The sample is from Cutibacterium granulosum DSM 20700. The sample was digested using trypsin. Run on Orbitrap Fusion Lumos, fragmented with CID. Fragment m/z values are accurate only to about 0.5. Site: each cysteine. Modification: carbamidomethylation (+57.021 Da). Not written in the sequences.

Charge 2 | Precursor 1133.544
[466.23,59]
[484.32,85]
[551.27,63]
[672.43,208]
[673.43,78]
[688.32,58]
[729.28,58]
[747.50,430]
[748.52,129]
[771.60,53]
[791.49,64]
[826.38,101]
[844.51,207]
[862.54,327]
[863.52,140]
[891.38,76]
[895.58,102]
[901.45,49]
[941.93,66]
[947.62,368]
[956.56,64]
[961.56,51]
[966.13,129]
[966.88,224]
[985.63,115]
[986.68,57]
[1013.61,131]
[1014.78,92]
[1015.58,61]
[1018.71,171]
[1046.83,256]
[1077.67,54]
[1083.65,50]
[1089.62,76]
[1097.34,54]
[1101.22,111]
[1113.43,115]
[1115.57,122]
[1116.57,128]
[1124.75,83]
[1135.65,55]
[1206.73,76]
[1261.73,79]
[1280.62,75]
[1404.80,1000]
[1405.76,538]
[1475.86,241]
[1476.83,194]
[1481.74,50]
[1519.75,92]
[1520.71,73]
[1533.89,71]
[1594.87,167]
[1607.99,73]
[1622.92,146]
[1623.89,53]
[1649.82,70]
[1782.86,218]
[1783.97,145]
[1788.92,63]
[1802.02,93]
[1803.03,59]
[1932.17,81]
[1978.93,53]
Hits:
1. SSPLVCFAPTASADDPVYVNR, very strong, 99%
Mods: only the fixed ones | Molecular formula: C99H152N26O33S | Calculated monoisotopic mass: 2265.0736 Da | Share of listed intensity explained: 53% | Bonds covered: 9 of 20 | Stretches of unproven order: P3-V5, P9-T10, S12-D15, P16-V17, Y18-R21
Peaks accounted for: 466.23 [b5-H2O+], 484.32 [b5+], 551.27 [y4+], 747.50 [y6+], 748.52 [y6+ 13C], 791.49 [b7+], 844.51 [b8-H2O+ or y7-H2O+], 862.54 [y7+ or b8+], 1046.83 [y19++], 1124.75 [precursor-H2O++], 1135.65 [y10+], 1206.73 [y11+], 1261.73 [a13+], 1404.80 [y13+], 1405.76 [y13+ 13C], 1475.86 [y14+], 1476.83 [y14+ 13C], 1519.75 [b15+], 1520.71 [b15+ 13C], 1622.92 [y15+], 1623.89 [y15+ 13C], 1782.86 [y16+], 1783.97 [y16+ 13C]